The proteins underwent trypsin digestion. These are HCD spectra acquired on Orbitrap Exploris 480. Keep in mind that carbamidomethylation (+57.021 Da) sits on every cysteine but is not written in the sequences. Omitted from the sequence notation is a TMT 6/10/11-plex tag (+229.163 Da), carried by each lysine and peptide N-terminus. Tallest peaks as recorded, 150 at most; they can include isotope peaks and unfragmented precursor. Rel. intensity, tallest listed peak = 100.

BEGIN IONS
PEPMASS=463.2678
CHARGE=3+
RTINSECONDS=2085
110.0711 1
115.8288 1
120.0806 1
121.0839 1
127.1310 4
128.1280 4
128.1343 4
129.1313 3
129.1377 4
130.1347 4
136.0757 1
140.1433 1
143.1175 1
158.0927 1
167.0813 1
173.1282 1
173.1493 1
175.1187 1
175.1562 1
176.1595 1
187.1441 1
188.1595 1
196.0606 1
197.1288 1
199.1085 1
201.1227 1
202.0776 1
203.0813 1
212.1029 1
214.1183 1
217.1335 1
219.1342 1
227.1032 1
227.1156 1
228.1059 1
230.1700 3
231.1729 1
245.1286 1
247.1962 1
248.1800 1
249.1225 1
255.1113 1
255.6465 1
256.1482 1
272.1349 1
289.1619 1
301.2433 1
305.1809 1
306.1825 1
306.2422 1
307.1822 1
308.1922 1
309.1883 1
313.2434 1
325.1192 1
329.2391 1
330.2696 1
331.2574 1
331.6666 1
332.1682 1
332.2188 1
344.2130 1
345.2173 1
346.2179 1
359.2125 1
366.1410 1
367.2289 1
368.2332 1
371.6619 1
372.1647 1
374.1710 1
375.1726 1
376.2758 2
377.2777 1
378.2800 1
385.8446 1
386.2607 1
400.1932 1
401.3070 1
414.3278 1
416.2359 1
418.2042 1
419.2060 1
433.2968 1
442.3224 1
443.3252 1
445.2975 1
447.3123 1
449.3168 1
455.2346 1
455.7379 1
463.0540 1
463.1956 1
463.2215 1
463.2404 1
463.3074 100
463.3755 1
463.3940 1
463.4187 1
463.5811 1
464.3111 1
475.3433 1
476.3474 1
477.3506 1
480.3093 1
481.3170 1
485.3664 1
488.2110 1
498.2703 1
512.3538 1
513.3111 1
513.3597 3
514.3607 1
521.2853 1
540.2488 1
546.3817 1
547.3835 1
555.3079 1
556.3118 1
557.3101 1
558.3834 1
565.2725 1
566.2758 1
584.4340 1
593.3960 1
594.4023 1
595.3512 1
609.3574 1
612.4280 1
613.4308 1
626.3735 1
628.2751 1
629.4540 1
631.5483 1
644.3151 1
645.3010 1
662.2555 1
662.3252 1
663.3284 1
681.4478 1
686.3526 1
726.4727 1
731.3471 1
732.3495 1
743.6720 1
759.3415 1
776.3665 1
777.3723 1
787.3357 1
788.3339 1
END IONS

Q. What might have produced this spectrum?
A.
- VIAVNPFENR, very high

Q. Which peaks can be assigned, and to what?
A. 127.1310 -> reporter ion, 130.1347 -> reporter ion, 128.1280 -> reporter ion, 129.1377 -> reporter ion, 128.1343 -> reporter ion, 129.1313 -> reporter ion, 230.1700 -> whole tag, 513.3597 -> b3, 662.3252 -> y5, 442.3224 -> b2, 120.0806 -> immonium F, 612.4280 -> b4, 565.2725 -> y4, 329.2391 -> b1, 331.6666 -> y5^2, 289.1619 -> y2, 418.2042 -> y3, 514.3607 -> b3 isotope, 175.1187 -> y1, 663.3284 -> y5 isotope, 726.4727 -> b5, 217.1335 -> int(PF-28), 301.2433 -> a1, 485.3664 -> a3, 121.0839 -> immonium F isotope, 400.1932 -> y3-18, 776.3665 -> y6, 613.4308 -> b4 isotope, 645.3010 -> y5-17, 332.1682 -> y5^2 isotope, 584.4340 -> a4, 443.3252 -> b2 isotope, 566.2758 -> y4 isotope, 158.0927 -> y1-17, 374.1710 -> int(PFE), 272.1349 -> y2-17, 212.1029 -> int(NP), 231.1729 -> whole tag isotope, 644.3151 -> y5-18, 214.1183 -> int(VN), 414.3278 -> a2, 777.3723 -> y6 isotope, 245.1286 -> int(PF), 488.2110 -> int(NPFE), 759.3415 -> y6-17, 419.2060 -> y3 isotope

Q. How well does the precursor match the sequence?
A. Theoretical m/z = 463.2680, thus error = -0.5 ppm.